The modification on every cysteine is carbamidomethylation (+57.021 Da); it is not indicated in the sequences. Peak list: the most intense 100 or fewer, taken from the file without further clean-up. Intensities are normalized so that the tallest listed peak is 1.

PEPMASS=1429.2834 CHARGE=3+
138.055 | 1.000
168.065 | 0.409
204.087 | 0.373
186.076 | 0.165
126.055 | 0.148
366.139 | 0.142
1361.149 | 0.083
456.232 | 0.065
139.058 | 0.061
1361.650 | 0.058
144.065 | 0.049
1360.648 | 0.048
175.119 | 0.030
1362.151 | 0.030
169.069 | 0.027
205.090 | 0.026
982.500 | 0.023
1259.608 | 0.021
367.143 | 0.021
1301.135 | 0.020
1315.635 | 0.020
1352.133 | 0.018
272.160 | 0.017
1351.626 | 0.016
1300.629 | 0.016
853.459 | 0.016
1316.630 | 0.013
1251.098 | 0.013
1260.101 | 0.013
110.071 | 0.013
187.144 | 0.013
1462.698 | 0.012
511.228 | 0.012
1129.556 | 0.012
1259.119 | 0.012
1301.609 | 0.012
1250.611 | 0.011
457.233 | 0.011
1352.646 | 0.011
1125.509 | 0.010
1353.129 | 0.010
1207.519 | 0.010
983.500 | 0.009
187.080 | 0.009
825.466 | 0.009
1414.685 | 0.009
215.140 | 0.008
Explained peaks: y1 +R 175.12, y4 +SGH 456.23, b3 +TLG 272.16, b8 853.46, b9 +E 982.50, b12 +FAD 1315.64, a2 187.14, a8 825.47, ox HexNAc fragment 138.06, ox HexNAc fragment 144.07, ox HexNAc-2H2O 168.07, ox HexNAc-H2O 186.08, ox HexNAc 204.09, ox HexHexNAc 366.14, Y0^2 1259.12, Y1^2 1360.65, int(PFHE) 511.23, imm H 110.07, ox HexNAc fragment isotope 139.06, ox HexNAc-2H2O isotope 169.07, ox HexNAc-H2O isotope 187.08, ox HexNAc isotope 205.09, ox HexHexNAc isotope 367.14, y4 isotope 457.23, b9 isotope 983.50, b12 isotope 1316.63, Y1^2 isotope 1361.15, Y1^2 2nd isotope 1361.65, Y1^2 3rd isotope 1362.15
Best match: TLGISPFHEFADVVFTANDSGHR, glycosylated (about 1769 Da of glycan, composition uncertain) [0.90]

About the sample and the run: Species sampled: Mus musculus. The sample: material: pancreas. Protease used: trypsin. The measurements were made on LTQ Orbitrap Velos.